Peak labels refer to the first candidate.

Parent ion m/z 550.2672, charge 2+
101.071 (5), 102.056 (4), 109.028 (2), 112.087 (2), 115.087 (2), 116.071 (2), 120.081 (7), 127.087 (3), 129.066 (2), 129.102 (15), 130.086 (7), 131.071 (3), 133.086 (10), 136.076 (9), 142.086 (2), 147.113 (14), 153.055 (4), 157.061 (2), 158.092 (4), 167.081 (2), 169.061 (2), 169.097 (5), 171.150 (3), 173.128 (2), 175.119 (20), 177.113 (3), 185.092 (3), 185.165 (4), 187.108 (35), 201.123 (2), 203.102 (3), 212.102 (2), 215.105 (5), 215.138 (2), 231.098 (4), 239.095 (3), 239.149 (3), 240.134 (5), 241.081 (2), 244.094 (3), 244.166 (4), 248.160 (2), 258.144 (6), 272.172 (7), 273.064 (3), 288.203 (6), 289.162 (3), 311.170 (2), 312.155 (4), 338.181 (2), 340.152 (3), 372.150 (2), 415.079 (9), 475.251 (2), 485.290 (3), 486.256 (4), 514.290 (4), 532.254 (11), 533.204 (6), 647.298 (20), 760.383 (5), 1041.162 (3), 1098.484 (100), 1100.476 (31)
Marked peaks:
- y6, 647.298
- y1-H2O, 129.102
- y1, 147.113
- y1-NH3, 130.086
- y2-H2O, 258.144
- immonium Q, 101.071
- y7, 760.383
- immonium E, 102.056
- a3, 312.155
- b3, 340.152
- b2, 241.081
- y4, 475.251
Potential peptides:
1. (-17.03)-QEVIGDQAEK (good)
PTMs: cyclisation to pyroglutamate on the N-terminus | Molecular formula: C46H74N12O19 | Theoretical neutral mass: 1098.5193 Da | Error: +0.5 ppm | Explained intensity: 19% | Taxon: Homo sapiens | Observed mass: 1098.520 Da | Order taken from the database: Q1-E2, G5-D6, Q7-E9

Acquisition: The sample comes from Homo sapiens. Recorded for this sample: strain: HCT116 RAD21-mAID-mClover OsTIR1; material: chromatin-bound protein immunoprecipitate. The peptides come from proteins digested with trypsin. Measured on Q Exactive. Multiply charged fragments may be listed at their singly charged m/z, since the data were charge-deconvoluted.